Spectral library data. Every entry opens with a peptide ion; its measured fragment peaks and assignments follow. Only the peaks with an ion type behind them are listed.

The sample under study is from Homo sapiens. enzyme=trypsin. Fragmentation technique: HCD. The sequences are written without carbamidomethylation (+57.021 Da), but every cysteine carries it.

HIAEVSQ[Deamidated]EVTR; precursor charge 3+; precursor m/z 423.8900
1) (504.281, 1.00) (y4)
2) (451.233, 0.98) (b4)
3) (633.324, 0.72) (y5)
4) (375.237, 0.54) (y3)
5) (251.152, 0.49) (b2)
6) (550.301, 0.45) (b5)
7) (276.168, 0.42) (y2)
8) (720.356, 0.41) (y6)
9) (223.157, 0.40) (a2)
10) (175.120, 0.36) (y1)
11) (110.072, 0.31) (imm(H))
12) (619.324, 0.22) (b6-H2O)
13) (486.271, 0.18) (y4-H2O)
14) (217.083, 0.18) (internal SQ[Deamidated])
15) (189.089, 0.18) (internal SQ[Deamidated]-CO)
16) (615.312, 0.17) (y5-H2O)
17) (304.178, 0.16) (b3-H2O)
18) (322.190, 0.15) (b3)
19) (522.307, 0.14) (a5)
20) (259.142, 0.13) (y2-NH3)
21) (199.072, 0.13) (internal SQ[Deamidated]-H2O)
22) (702.353, 0.12) (y6-H2O)
23) (201.124, 0.08) (internal VT)
24) (637.332, 0.08) (b6)
25) (183.114, 0.07) (internal VT-H2O)
26) (319.171, 0.06) (b6++)
27) (532.291, 0.06) (b5-H2O)
Conf.: 0.99

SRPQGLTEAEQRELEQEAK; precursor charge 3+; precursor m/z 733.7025
1) (991.481, 1.00) (b17++)
2) (218.150, 0.66) (y2)
3) (862.930, 0.58) (b15++)
4) (129.102, 0.56) (y1-H2O)
5) (1027.001, 0.43) (b18++)
6) (147.113, 0.41) (y1)
7) (926.959, 0.38) (b16++)
8) (130.086, 0.37) (y1-NH3)
9) (227.113, 0.32) (b2-NH3)
10) (565.792, 0.29) (y9++)
11) (1069.526, 0.28) (b10)
12) (869.444, 0.21) (b8)
13) (244.140, 0.19) (b2)
14) (728.034, 0.18) (precursor-NH3+++)
15) (798.407, 0.17) (b14++)
16) (387.151, 0.17) (internal EQE)
17) (665.831, 0.14) (y11++)
18) (102.055, 0.13) (imm(E))
19) (475.250, 0.13) (y4)
20) (727.701, 0.11) (precursor-H2O+++)
21) (741.862, 0.11) (b13++)
22) (200.139, 0.11) (y2-H2O)
23) (258.109, 0.10) (internal EQ)
24) (329.180, 0.10) (y3-H2O)
25) (677.346, 0.09) (b12++)
Conf.: 0.99

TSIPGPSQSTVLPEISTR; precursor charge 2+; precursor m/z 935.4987
1) (784.917, 1.00) (y15++)
2) (702.379, 0.40) (y6)
3) (815.467, 0.24) (y7)
4) (1102.615, 0.16) (y10)
5) (1015.580, 0.08) (y9)
6) (476.282, 0.07) (y4)
7) (707.885, 0.06) (y13++)
8) (776.408, 0.06) (y15-NH3++)
9) (914.525, 0.06) (y8)
10) (1568.811, 0.06) (y15)
11) (363.199, 0.06) (y3)
12) (467.227, 0.06) (internal PGPSQ)
13) (1471.782, 0.05) (y14)
14) (775.912, 0.05) (y15-H2O++)
15) (155.082, 0.03) (internal PG)
16) (284.162, 0.03) (b3-H2O)
17) (211.145, 0.03) (internal IP)
18) (1230.668, 0.03) (y11)
19) (175.119, 0.03) (y1)
20) (841.457, 0.03) (y16++)
Conf.: 0.99

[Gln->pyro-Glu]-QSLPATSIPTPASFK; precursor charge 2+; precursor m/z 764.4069
1) (747.404, 1.00) (y7)
2) (549.303, 0.45) (y5)
3) (409.208, 0.27) (b4)
4) (270.145, 0.26) (internal PAT)
5) (480.245, 0.25) (b5)
6) (947.521, 0.22) (y9)
7) (1048.570, 0.20) (y10)
8) (452.251, 0.17) (y4)
9) (381.214, 0.16) (y3)
10) (860.487, 0.16) (y8)
11) (169.097, 0.14) (internal PA)
12) (252.134, 0.12) (internal PAT-H2O)
13) (729.392, 0.10) (y7-H2O)
14) (599.828, 0.09) (y12-H2O++)
15) (581.294, 0.09) (b6)
16) (141.102, 0.08) (internal PA-CO)
17) (434.240, 0.06) (y4-H2O)
18) (357.176, 0.05) (internal PATS)
19) (1119.612, 0.05) (y11)
20) (608.833, 0.04) (y12++)
21) (120.081, 0.04) (imm(F))
22) (256.129, 0.04) (internal PAS)
23) (129.102, 0.04) (y1-H2O)
24) (563.282, 0.04) (b6-H2O)
25) (470.261, 0.03) (internal PATSI)
26) (367.197, 0.03) (internal PTPA)
27) (147.113, 0.03) (y1)
28) (601.301, 0.03) (internal PTPASF)
Conf.: 0.99